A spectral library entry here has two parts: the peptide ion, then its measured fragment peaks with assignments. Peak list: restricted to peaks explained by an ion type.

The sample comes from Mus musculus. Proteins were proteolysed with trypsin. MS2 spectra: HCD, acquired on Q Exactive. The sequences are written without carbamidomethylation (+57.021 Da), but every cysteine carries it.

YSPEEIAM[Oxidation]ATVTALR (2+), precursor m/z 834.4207
{136.076, 0.23} = imm(Y)
{175.119, 0.29} = y1
{223.109, 0.17} = a2
{356.145, 0.66} = internal PEE
{460.291, 0.17} = y4
{469.229, 0.20} = internal PEEI
{660.406, 0.16} = y6
{677.373, 0.16} = y13-CH4SO(2+)
{709.373, 1.00} = y13(2+)
{731.440, 0.25} = y7
{878.476, 0.25} = y8
{885.515, 0.21} = y9-CH4SO
{949.515, 0.63} = y9
{1062.598, 0.22} = y10
{1191.642, 0.13} = y11
Confidence: very strong

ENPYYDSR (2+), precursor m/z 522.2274
{84.045, 0.41} = imm(E-H2O)
{102.055, 0.31} = a1
{136.076, 0.10} = imm(Y)
{175.119, 0.10} = y1
{216.098, 0.13} = a2
{226.083, 0.48} = b2-H2O
{227.066, 0.11} = b2-NH3
{233.129, 0.46} = internal PY-CO
{244.093, 0.27} = b2
{261.123, 0.17} = internal PY
{262.151, 1.00} = y2
{323.135, 0.08} = b3-H2O
{377.177, 0.18} = y3
{400.683, 0.62} = y6(2+)
{539.215, 0.12} = internal PYYD
{540.241, 0.52} = y4
{703.308, 0.41} = y5
{800.358, 0.85} = y6
Confidence: very strong

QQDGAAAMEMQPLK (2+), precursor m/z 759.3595
{129.066, 0.20} = internal GA
{129.102, 0.17} = y1-H2O
{130.086, 0.10} = y1-NH3
{147.113, 0.30} = y1
{183.149, 0.12} = internal PL-CO
{211.144, 0.12} = internal PL
{239.114, 0.18} = b2-H2O
{240.098, 0.50} = b2-NH3
{244.092, 0.12} = internal QD
{257.124, 0.21} = b2
{260.197, 0.08} = y2
{354.140, 0.14} = b3-H2O
{355.124, 0.22} = b3-NH3
{357.249, 1.00} = y3
{412.146, 0.81} = b4-NH3
{468.283, 0.13} = y4-NH3
{482.199, 0.08} = b5-H2O
{483.183, 0.52} = b5-NH3
{554.220, 0.26} = b6-NH3
{616.349, 0.16} = y5
{625.259, 0.13} = b7-NH3
{745.392, 0.19} = y6
{750.353, 0.75} = precursor-H2O(2+)
{750.854, 0.85} = precursor-H2O(2+)+i
{876.431, 0.31} = y7
{947.471, 0.55} = y8
{1018.504, 0.49} = y9
{1089.534, 0.08} = y10
{1143.457, 0.15} = b11-H2O
{1146.572, 0.13} = y11
{1261.591, 0.28} = y12
Confidence: very strong